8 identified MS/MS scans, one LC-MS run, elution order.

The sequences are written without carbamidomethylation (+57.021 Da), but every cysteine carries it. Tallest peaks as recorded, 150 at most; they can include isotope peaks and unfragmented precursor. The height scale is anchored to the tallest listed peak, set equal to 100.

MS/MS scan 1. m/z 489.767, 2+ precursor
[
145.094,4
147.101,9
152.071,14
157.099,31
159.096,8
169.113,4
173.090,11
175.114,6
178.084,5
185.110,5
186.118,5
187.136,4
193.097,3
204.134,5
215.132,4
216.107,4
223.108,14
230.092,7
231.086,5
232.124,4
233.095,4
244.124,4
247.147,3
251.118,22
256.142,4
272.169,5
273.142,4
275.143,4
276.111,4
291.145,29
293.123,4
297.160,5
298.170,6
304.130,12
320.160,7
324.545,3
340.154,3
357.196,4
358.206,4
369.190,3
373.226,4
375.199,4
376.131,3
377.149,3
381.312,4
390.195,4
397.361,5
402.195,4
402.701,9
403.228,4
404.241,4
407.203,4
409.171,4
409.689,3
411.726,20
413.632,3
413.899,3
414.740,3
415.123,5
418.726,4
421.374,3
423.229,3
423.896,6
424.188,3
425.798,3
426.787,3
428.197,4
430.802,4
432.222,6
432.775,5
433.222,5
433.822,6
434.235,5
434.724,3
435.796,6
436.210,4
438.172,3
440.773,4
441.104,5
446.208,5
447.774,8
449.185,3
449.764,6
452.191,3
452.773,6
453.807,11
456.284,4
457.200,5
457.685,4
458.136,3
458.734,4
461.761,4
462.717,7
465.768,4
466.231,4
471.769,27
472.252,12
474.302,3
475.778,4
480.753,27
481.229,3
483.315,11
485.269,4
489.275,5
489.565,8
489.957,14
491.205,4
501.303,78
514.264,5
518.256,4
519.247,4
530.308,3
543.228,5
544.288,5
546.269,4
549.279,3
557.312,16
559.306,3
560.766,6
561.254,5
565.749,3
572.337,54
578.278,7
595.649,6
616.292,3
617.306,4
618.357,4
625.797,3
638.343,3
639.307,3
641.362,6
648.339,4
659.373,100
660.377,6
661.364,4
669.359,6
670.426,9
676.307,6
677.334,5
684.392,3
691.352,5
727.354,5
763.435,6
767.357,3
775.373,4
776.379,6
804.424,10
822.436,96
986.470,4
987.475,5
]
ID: GVYSAPLSGK (confidence 99%)
Modified residues: none; Measured neutral mass: 977.519 Da; Order not fixed by the main ion series: G1-V2, P6-S8, G9-K10
Fragment matches: 204.134 [y(2)] | 501.303 [y(5)] | 572.337 [y(6)] | 659.373 [y(7)] | 822.436 [y(8)] | 411.726 [y(8)(2+)] | 157.099 [b(2)] | 320.160 [b(3)] | 641.362 [y(7)-18] | 804.424 [y(8)-18] | 660.377 [y(7) iso1]

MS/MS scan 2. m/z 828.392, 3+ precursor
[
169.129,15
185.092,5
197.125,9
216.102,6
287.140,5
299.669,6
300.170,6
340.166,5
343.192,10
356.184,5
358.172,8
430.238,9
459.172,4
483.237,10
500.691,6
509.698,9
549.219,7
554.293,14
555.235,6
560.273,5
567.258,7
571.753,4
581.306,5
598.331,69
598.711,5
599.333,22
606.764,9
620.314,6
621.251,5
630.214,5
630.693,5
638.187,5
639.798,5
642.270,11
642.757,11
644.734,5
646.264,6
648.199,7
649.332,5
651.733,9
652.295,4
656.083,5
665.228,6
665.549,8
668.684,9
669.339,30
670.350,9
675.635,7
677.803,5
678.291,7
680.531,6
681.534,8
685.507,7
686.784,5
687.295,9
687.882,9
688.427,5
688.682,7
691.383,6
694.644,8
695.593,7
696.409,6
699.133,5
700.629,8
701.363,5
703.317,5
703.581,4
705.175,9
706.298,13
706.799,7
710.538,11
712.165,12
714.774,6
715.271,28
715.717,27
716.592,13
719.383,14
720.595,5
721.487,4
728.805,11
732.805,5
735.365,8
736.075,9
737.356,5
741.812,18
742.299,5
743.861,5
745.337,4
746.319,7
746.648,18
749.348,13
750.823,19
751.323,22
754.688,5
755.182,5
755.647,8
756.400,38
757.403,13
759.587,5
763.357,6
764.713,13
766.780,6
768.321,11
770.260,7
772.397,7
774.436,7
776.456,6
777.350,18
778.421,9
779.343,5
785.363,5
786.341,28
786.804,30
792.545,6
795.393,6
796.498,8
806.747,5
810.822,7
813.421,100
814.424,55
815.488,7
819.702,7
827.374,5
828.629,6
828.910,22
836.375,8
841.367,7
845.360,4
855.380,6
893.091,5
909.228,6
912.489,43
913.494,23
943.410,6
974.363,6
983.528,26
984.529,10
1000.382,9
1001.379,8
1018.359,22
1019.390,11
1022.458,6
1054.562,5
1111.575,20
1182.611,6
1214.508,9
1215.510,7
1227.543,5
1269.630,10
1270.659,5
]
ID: SDQHSSGAM[Oxidation]TPVSAGAAVGSAPASPAR (confidence 90%)
Modified residues: oxidation on M9; Measured neutral mass: 2482.154 Da; Order not fixed by the main ion series: S1-M9, P11-V12, S20-A21, P22-A23, S24-R27
Fragment matches: 430.238 [y(4)] | 598.331 [y(6)] | 299.669 [y(6)(2+)] | 756.400 [y(8)] | 813.421 [y(9)] | 912.489 [y(10)] | 983.528 [y(11)] | 1054.562 [y(12)] | 1111.575 [y(13)] | 1182.611 [y(14)] | 459.172 [b(9)(2+)] | 509.698 [b(10)(2+)] | 1214.508 [b(12)] | 750.823 [b(16)(2+)] | 786.341 [b(17)(2+)] | 581.306 [y(6)-17] | 1000.382 [b(10)-18] | 500.691 [b(10)-18(2+)] | 549.219 [b(11)-18(2+)] | 642.270 [b(13)-18(2+)] | 642.757 [b(13)-17(2+)] | 706.298 [b(15)-18(2+)] | 741.812 [b(16)-18(2+)] | 855.380 [b(19)-18(2+)] | 185.092 [int(SP)] | 599.333 [y(6) iso1] | 706.799 [b(15)-18(2+) iso1] | 751.323 [b(16)(2+) iso1] | 757.403 [y(8) iso1] | 814.424 [y(9) iso1] | 913.494 [y(10) iso1] | 984.529 [y(11) iso1] | 1001.379 [b(10)-18 iso1] | 1215.510 [b(12) iso1]

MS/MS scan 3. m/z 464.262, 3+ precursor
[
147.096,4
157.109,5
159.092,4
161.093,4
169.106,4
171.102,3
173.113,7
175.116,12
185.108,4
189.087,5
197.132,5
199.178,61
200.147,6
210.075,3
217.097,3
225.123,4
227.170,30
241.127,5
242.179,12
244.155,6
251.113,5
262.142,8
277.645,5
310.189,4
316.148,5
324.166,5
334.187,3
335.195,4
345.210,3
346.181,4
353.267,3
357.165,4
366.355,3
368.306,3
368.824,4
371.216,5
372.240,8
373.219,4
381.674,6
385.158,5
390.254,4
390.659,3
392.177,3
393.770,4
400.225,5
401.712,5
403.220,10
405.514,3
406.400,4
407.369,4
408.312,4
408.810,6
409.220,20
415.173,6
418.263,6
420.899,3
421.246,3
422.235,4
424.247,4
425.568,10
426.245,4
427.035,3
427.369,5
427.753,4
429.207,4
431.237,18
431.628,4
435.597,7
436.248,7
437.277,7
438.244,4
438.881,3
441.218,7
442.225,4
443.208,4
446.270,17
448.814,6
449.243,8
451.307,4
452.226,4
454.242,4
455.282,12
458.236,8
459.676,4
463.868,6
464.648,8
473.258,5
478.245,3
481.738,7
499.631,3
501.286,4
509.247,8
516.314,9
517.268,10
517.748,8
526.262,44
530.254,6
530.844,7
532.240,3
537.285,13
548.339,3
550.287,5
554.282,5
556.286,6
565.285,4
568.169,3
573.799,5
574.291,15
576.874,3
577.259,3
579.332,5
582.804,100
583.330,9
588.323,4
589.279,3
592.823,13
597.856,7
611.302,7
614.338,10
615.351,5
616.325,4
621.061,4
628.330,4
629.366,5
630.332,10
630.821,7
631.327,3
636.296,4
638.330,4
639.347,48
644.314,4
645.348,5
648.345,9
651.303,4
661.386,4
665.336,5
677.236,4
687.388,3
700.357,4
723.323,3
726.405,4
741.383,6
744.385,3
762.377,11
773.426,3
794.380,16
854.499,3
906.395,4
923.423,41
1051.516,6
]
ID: ILLKEEQQFSR (confidence 99%)
Modified residues: none; Measured neutral mass: 1389.764 Da; Order not fixed by the main ion series: F9-S10
Fragment matches: 175.116 [y(1)] | 409.220 [y(3)] | 665.336 [y(5)] | 794.380 [y(6)] | 923.423 [y(7)] | 1051.516 [y(8)] | 526.262 [y(8)(2+)] | 582.804 [y(9)(2+)] | 639.347 [y(10)(2+)] | 854.499 [b(7)] | 427.753 [b(7)(2+)] | 157.109 [y(1)-18] | 324.166 [y(5)-18(2+)] | 906.395 [y(7)-17] | 517.748 [y(8)-17(2+)] | 573.799 [y(9)-18(2+)] | 574.291 [y(9)-17(2+)] | 199.178 [a(2)]

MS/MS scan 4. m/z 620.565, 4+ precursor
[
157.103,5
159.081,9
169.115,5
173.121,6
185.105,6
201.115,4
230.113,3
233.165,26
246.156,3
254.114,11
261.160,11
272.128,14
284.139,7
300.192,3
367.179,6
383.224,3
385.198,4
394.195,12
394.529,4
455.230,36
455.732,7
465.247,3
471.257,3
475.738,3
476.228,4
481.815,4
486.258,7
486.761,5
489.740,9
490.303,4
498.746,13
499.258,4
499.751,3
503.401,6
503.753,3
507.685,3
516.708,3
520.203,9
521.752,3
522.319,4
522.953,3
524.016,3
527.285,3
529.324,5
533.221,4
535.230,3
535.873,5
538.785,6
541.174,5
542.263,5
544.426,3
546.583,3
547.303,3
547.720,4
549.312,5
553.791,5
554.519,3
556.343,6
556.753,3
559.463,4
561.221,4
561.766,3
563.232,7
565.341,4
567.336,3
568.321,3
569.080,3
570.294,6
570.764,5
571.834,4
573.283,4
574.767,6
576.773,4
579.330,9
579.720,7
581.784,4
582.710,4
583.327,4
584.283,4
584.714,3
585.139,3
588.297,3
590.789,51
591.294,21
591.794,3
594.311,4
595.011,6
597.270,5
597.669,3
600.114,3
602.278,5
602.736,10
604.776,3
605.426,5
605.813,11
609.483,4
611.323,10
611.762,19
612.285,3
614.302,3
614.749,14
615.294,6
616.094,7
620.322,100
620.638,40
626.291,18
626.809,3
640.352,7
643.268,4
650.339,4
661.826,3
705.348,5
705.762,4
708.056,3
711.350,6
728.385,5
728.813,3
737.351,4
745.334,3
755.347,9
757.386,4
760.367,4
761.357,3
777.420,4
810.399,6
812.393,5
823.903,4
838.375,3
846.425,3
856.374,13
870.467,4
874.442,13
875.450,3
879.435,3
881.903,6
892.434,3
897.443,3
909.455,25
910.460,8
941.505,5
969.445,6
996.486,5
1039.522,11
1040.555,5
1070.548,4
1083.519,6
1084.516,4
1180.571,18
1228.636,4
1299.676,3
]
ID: LFSSRPGEPVSAAPSSPGDGSLHAR (confidence 99%)
Modified residues: none; Measured neutral mass: 2478.231 Da; Order not fixed by the main ion series: L1-F2, S4-E8, P9-V10, P17-D19, S21-H23, A24-R25
Fragment matches: 246.156 [y(2)] | 583.327 [y(5)] | 640.352 [y(6)] | 909.455 [y(9)] | 455.230 [y(9)(2+)] | 996.486 [y(10)] | 498.746 [y(10)(2+)] | 1083.519 [y(11)] | 542.263 [y(11)(2+)] | 1180.571 [y(12)] | 590.789 [y(12)(2+)] | 394.195 [y(12)(3+)] | 661.826 [y(14)(2+)] | 705.348 [y(15)(2+)] | 711.350 [y(22)(3+)] | 261.160 [b(2)] | 874.442 [b(8)] | 1228.636 [b(12)] | 1299.676 [b(13)] | 650.339 [b(13)(2+)] | 892.434 [y(9)-17] | 489.740 [y(10)-18(2+)] | 581.784 [y(12)-18(2+)] | 570.294 [b(11)-18(2+)] | 605.813 [b(12)-18(2+)] | 233.165 [a(2)] | 230.113 [int(SAA)] | 394.529 [y(12)(3+) iso1] | 455.732 [y(9)(2+) iso1] | 591.294 [y(12)(2+) iso1] | 591.794 [y(12)(2+) iso2] | 875.450 [b(8) iso1] | 910.460 [y(9) iso1] | 1084.516 [y(11) iso1]

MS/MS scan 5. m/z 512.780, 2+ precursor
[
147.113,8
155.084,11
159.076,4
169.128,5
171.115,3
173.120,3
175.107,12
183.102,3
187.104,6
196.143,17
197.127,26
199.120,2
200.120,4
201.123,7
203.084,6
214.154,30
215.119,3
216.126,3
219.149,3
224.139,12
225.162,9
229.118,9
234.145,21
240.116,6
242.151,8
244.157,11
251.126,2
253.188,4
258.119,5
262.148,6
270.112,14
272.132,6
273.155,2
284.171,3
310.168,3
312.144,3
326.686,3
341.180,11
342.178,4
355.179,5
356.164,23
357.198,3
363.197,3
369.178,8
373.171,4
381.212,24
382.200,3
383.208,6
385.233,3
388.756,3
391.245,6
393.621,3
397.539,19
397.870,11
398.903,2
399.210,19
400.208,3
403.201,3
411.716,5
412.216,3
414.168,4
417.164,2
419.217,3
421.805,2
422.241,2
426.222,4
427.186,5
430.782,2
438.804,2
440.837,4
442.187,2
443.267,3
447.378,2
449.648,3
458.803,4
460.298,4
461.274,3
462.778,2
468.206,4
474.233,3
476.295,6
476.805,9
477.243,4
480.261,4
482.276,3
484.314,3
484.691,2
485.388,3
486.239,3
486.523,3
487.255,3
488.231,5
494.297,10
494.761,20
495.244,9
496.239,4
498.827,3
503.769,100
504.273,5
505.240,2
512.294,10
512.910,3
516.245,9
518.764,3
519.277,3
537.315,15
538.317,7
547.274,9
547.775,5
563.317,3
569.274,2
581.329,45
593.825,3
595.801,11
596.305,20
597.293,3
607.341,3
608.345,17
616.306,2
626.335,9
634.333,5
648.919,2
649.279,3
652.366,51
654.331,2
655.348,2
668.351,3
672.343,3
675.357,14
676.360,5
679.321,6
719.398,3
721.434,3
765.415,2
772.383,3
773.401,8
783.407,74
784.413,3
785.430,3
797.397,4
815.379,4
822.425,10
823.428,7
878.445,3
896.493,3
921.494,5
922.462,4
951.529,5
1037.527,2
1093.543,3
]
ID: QIMASIFSK (confidence 99%)
Modified residues: none; Measured neutral mass: 1023.545 Da; Order not fixed by the main ion series: none
Fragment matches: 147.113 [y(1)] | 234.145 [y(2)] | 381.212 [y(3)] | 494.297 [y(4)] | 581.329 [y(5)] | 652.366 [y(6)] | 326.686 [y(6)(2+)] | 783.407 [y(7)] | 896.493 [y(8)] | 242.151 [b(2)] | 878.445 [b(8)] | 563.317 [y(5)-18] | 224.139 [b(2)-18] | 355.179 [b(3)-18] | 356.164 [b(3)-17] | 626.335 [b(6)-18] | 773.401 [b(7)-18] | 214.154 [a(2)] | 503.769 [parent-18(2+)] | 159.076 [int(AS)] | 201.123 [int(SI)] | 203.084 [int(MA)] | 403.201 [int(IMAS)] | 504.273 [parent-18(2+) iso1] | 784.413 [y(7) iso1]

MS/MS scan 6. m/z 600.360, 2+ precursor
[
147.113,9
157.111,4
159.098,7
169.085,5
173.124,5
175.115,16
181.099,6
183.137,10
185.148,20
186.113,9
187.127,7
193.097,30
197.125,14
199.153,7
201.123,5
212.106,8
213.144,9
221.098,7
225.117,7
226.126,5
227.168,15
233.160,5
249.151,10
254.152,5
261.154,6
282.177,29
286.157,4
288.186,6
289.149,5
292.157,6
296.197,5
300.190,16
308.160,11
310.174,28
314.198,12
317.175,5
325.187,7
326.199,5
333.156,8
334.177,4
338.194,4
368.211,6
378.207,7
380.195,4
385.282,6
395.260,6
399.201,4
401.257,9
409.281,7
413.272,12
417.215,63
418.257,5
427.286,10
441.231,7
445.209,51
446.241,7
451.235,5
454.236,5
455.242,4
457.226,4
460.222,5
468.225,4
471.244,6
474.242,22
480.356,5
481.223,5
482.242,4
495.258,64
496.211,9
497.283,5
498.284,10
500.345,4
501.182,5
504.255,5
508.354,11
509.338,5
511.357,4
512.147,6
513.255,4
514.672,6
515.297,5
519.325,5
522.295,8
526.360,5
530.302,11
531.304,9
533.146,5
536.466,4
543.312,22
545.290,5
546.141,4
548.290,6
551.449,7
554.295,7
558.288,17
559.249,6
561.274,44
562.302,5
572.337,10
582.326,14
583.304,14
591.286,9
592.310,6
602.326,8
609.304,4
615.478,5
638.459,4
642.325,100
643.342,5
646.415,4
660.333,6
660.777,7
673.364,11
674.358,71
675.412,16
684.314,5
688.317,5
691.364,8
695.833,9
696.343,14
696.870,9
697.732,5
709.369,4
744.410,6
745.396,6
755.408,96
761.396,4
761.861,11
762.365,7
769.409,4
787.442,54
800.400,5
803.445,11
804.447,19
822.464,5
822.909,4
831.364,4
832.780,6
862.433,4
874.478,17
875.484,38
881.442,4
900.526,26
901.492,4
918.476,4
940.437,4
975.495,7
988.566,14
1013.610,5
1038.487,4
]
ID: VSLLLLSGQGGR (confidence 99%)
Modified residues: none; Measured neutral mass: 1198.705 Da; Order not fixed by the main ion series: V1-S2, G8-R12
Fragment matches: 474.242 [y(5)] | 561.274 [y(6)] | 674.358 [y(7)] | 787.442 [y(8)] | 900.526 [y(9)] | 1013.610 [y(10)] | 300.190 [b(3)] | 413.272 [b(4)] | 526.360 [b(5)] | 508.354 [b(5)-18] | 385.282 [a(4)]

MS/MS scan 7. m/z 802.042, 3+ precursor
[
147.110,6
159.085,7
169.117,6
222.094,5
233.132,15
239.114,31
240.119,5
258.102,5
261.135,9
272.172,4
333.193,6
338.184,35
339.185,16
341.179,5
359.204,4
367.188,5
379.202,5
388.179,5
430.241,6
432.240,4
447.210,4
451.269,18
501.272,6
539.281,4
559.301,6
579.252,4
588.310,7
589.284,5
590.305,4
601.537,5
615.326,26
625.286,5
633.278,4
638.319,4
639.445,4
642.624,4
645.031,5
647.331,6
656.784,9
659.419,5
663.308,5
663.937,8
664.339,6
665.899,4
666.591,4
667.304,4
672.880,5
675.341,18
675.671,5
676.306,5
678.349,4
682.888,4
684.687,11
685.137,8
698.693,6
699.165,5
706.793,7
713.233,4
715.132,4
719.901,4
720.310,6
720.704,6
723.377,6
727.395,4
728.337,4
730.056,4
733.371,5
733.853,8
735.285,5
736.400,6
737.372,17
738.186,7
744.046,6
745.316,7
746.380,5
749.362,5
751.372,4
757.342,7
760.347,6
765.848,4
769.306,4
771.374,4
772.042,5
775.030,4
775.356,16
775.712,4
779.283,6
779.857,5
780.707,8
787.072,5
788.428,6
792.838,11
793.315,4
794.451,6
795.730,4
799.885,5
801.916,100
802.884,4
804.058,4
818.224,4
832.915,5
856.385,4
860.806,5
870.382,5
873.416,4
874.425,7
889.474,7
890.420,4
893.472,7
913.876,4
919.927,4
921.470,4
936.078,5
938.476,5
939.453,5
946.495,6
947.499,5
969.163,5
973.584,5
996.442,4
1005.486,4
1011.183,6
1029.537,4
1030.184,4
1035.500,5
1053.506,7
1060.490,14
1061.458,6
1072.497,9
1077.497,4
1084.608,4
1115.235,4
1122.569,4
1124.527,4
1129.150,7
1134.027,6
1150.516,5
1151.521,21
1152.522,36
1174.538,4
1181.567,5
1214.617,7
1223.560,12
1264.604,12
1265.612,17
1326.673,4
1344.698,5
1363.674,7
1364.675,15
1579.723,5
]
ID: M[Oxidation]LDALQHVEQYGEVCPANWK (confidence 90%)
Modified residues: oxidation on M1; Measured neutral mass: 2403.104 Da; Order not fixed by the main ion series: M1-L2, D3-H7, V8-E9, G12-E13, P16-N18, W19-K20
Fragment matches: 333.193 [y(2)] | 615.326 [y(5)] | 775.356 [y(6)] | 388.179 [y(6)(2+)] | 874.425 [y(7)] | 1060.490 [y(9)] | 1223.560 [y(10)] | 676.306 [y(11)(2+)] | 1579.723 [y(13)] | 1072.497 [y(18)(2+)] | 1053.506 [b(9)] | 1181.567 [b(10)] | 765.848 [b(13)(2+)] | 667.304 [y(11)-18(2+)] | 1035.500 [b(9)-18] | 757.342 [b(13)-17(2+)] | 233.132 [a(2)] | 780.707 [parent-64(3+)]

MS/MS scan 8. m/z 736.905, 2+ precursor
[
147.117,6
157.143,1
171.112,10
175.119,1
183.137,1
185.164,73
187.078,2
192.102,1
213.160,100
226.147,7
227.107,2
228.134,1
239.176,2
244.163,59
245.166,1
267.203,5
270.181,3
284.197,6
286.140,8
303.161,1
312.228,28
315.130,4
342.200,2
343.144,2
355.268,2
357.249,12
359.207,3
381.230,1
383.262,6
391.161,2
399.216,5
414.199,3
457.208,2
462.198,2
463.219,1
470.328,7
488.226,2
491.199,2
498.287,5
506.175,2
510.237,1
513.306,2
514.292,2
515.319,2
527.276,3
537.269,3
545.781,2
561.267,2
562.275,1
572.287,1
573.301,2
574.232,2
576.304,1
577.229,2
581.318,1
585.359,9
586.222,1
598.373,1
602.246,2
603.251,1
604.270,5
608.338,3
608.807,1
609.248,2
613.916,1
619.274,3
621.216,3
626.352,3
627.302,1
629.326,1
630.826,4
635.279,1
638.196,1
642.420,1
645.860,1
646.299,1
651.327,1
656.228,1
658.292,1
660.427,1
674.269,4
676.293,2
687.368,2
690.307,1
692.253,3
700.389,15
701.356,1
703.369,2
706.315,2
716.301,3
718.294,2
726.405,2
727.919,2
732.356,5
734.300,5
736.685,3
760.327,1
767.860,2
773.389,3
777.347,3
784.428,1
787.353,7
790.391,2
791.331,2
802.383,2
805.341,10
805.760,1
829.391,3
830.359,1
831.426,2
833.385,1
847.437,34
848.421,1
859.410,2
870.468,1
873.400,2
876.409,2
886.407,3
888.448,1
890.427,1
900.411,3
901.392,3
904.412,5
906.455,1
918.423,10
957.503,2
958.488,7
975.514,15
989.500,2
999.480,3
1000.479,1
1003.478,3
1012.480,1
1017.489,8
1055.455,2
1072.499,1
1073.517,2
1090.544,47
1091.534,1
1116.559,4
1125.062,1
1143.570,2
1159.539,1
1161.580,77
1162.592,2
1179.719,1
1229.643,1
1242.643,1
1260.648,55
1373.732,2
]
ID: VLVADQFDDLLPK (confidence 99%)
Modified residues: none; Measured neutral mass: 1471.795 Da; Order not fixed by the main ion series: P12-K13
Fragment matches: 244.163 [y(2)] | 357.249 [y(3)] | 470.328 [y(4)] | 585.359 [y(5)] | 700.389 [y(6)] | 975.514 [y(8)] | 1090.544 [y(9)] | 545.781 [y(9)(2+)] | 1161.580 [y(10)] | 1260.648 [y(11)] | 630.826 [y(11)(2+)] | 1373.732 [y(12)] | 687.368 [y(12)(2+)] | 213.160 [b(2)] | 312.228 [b(3)] | 383.262 [b(4)] | 498.287 [b(5)] | 626.352 [b(6)] | 888.448 [b(8)] | 1003.478 [b(9)] | 1116.559 [b(10)] | 1229.643 [b(11)] | 957.503 [y(8)-18] | 958.488 [y(8)-17] | 1073.517 [y(9)-17] | 1143.570 [y(10)-18] | 572.287 [y(10)-18(2+)] | 1242.643 [y(11)-18] | 608.338 [b(6)-18] | 185.164 [a(2)] | 355.268 [a(4)] | 171.112 [int(VA)] | 284.197 [int(LVA)] | 286.140 [int(VAD)] | 315.130 [int(ADQ)] | 342.200 [int(DLL)] | 391.161 [int(DQF)] | 414.199 [int(VADQ)] | 462.198 [int(ADQF)] | 245.166 [y(2) iso1] | 1162.592 [y(10) iso1]

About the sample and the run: This sample is of Toxoplasma gondii ME49 origin. Proximity-labelling proteomics in Toxoplasma gondii to map protein neighbourhoods of the inner conoid. CF5-TurboID samples were compared with cytosolic TurboID controls, and N- and C-terminal ICAT TurboID fusions were compared with matching controls, with two to three biological replicates each. Sample details: extract: streptavidin enrichment of biotinylated proteins, in-gel tryptic digest. The digestion used trypsin.